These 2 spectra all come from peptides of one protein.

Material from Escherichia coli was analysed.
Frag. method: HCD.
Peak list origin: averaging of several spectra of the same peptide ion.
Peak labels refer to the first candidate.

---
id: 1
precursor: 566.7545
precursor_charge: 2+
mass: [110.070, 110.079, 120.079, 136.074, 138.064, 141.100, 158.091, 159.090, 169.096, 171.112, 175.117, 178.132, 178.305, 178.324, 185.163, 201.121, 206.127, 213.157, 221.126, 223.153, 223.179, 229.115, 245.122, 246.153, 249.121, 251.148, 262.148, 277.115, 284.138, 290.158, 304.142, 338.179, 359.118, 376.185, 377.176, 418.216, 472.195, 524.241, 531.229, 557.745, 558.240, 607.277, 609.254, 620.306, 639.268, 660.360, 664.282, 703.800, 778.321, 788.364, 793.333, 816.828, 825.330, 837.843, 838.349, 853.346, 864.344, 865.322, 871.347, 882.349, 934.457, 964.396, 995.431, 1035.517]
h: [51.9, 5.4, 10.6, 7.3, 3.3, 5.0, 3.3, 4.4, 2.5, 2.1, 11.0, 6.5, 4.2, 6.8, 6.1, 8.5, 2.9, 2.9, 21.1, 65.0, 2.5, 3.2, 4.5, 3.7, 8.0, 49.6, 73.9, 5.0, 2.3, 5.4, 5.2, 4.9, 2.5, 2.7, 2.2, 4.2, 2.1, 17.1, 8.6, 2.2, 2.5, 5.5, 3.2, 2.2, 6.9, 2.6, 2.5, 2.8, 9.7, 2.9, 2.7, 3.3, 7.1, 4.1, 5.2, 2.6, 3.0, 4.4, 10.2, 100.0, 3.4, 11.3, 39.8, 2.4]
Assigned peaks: 110.070 -> imm H, 120.079 -> imm F, 158.091 -> y1-NH3, 171.112 -> internal LG, 175.117 -> y1, 223.153 -> a2, 245.122 -> y2-NH3, 251.148 -> b2, 262.148 -> y2, 290.158 -> b3-H2O, 359.118 -> internal GGED, 377.176 -> y3, 524.241 -> y4, 557.745 -> parent-H2O(2+), 558.240 -> parent-NH3(2+), 609.254 -> b6, 639.268 -> y5, 825.330 -> y7, 853.346 -> b8-H2O, 864.344 -> y8-H2O, 865.322 -> y8-NH3, 871.347 -> b8, 882.349 -> y8, 995.431 -> y9
What it could be:
1. HLGGEDFDSR (very high)

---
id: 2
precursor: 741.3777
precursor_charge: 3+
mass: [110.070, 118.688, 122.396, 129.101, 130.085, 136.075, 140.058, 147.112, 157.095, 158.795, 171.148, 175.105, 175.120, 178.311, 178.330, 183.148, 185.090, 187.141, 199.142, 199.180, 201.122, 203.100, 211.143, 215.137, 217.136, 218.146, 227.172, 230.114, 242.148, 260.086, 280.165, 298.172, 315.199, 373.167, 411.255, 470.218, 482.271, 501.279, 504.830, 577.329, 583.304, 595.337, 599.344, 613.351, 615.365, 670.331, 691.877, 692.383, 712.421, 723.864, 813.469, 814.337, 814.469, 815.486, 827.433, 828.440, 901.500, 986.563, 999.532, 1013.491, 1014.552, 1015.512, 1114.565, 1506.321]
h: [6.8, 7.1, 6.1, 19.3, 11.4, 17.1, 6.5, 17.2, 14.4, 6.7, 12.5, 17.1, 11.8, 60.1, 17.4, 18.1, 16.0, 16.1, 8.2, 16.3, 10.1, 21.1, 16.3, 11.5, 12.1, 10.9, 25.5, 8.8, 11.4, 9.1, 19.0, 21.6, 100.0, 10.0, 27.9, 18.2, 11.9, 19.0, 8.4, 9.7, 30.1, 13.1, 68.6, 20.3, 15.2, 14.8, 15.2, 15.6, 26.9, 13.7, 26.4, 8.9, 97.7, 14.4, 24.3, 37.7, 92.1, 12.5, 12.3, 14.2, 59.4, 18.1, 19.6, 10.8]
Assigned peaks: 129.101 -> y1-H2O, 130.085 -> y1-NH3, 136.075 -> imm Y, 147.112 -> y1, 175.105 -> a2, 185.090 -> b2-H2O, 201.122 -> y2-NH3, 203.100 -> b2, 218.146 -> y2, 298.172 -> y3-NH3, 315.199 -> y3, 411.255 -> internal PSII, 595.337 -> b6-H2O, 599.344 -> y6, 613.351 -> b6, 712.421 -> y7, 813.469 -> y8, 999.532 -> y10, 1114.565 -> y11
What it could be:
1. TTPSIIAY(+31.99)TQDGETLVGQPAK (very high)

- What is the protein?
  Chaperone protein DnaK (dnaK, P0A6Y8).

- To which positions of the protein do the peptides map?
  TTPSIIAYTQDGETLVGQPAK (35-55), HLGGEDFDSR (226-235).

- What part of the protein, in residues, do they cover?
  5% (31 of 638 residues).